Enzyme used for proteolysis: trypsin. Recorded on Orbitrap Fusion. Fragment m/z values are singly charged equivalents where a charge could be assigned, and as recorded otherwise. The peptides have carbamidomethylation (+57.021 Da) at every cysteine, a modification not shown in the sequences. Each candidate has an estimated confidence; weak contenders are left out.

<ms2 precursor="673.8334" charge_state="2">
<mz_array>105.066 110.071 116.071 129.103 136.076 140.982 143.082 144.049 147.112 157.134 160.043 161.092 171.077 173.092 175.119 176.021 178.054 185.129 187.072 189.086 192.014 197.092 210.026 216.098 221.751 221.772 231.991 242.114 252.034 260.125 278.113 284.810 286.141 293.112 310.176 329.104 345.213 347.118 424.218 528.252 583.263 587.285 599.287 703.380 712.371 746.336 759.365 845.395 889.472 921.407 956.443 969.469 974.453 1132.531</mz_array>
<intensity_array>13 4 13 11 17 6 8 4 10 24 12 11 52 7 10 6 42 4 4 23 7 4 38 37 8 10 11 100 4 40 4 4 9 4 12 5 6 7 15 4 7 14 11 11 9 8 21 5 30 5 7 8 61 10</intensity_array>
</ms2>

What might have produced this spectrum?
STAISQTAYNYK (99%)

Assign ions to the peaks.
147.112 is y1, 310.176 is y2, 424.218 is y3, 587.285 is y4, 759.365 is y6, 974.453 is y8, 189.086 is b2, 260.125 is b3, 129.103 is y1-H2O, 956.443 is y8-H2O, 171.077 is b2-H2O, 242.114 is b3-H2O, 161.092 is a2, 157.134 is internal AI-CO, 173.092 is internal TA, 185.129 is internal AI, 216.098 is internal SQ, 278.113 is internal YN, 136.076 is imm Y

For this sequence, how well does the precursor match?
Referenced to the computed m/z of 673.8330, the error is +0.6 ppm.